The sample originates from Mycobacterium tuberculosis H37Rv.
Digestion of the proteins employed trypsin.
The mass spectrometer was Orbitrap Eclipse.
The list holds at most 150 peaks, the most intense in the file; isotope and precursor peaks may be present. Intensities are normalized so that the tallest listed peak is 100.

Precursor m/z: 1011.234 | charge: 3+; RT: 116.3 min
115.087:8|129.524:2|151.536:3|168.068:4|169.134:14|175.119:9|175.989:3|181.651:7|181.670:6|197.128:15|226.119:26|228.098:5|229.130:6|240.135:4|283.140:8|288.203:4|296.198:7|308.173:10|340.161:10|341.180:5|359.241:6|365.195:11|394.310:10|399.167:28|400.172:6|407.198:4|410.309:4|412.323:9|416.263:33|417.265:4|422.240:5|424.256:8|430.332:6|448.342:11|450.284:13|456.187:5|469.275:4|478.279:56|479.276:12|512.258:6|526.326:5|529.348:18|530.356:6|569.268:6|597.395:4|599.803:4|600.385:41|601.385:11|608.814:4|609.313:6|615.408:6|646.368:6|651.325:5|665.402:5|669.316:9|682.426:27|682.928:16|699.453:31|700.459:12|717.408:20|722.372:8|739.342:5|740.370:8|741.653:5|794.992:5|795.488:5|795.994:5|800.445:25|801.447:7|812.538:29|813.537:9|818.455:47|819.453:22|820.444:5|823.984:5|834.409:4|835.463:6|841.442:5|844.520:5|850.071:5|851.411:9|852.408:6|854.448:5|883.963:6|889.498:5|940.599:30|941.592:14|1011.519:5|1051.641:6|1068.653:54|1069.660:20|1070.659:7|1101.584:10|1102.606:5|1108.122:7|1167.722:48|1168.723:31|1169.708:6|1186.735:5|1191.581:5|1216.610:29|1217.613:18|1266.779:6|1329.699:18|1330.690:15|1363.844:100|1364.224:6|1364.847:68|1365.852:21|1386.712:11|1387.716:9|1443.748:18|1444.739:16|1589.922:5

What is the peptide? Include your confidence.
VAHGLPAATPWDIGGPQPVVQQLVALGAIR, secure

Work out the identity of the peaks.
[(169.134, "internal PV-CO"), (175.119, "y_1"), (197.128, "internal PV"), (226.119, "internal PQ"), (240.135, "internal PAA"), (283.140, "internal GPQ"), (288.203, "y_2"), (296.198, "internal PVV"), (308.173, "b_3"), (340.161, "internal GGPQ"), (359.241, "y_3"), (365.195, "b_4"), (399.167, "internal PWD"), (400.172, "internal PWD isotope"), (416.263, "y_4"), (417.265, "y_4 isotope"), (422.240, "internal PQPV"), (424.256, "internal QPVV"), (450.284, "a_5"), (469.275, "internal VQQL"), (478.279, "b_5"), (529.348, "y_5"), (530.356, "y_5 isotope"), (599.803, "b_12-H2O++"), (600.385, "y_6"), (601.385, "y_6 isotope"), (608.814, "b_12++"), (646.368, "b_7"), (665.402, "internal PVVQQL"), (682.426, "y_13++"), (682.928, "y_13++ isotope"), (699.453, "y_7"), (700.459, "y_7 isotope"), (717.408, "b_8"), (722.372, "b_15++"), (794.992, "y_15++"), (795.488, "y_15++ isotope"), (795.994, "y_15++ 2nd isotope"), (800.445, "b_9-H2O"), (801.447, "b_9-H2O isotope"), (812.538, "y_8"), (813.537, "y_8 isotope"), (818.455, "b_9"), (819.453, "b_9 isotope"), (940.599, "y_9"), (1051.641, "y_10-NH3"), (1068.653, "y_10"), (1069.660, "y_10 isotope"), (1070.659, "y_10 2nd isotope"), (1101.584, "b_11"), (1167.722, "y_11"), (1168.723, "y_11 isotope"), (1216.610, "b_12"), (1217.613, "b_12 isotope"), (1266.779, "y_12"), (1329.699, "b_13"), (1363.844, "y_13"), (1364.224, "b_28-NH3++"), (1364.847, "y_13 isotope"), (1365.852, "y_13 2nd isotope"), (1386.712, "b_14"), (1387.716, "b_14 isotope"), (1443.748, "b_15"), (1444.739, "b_15 isotope")]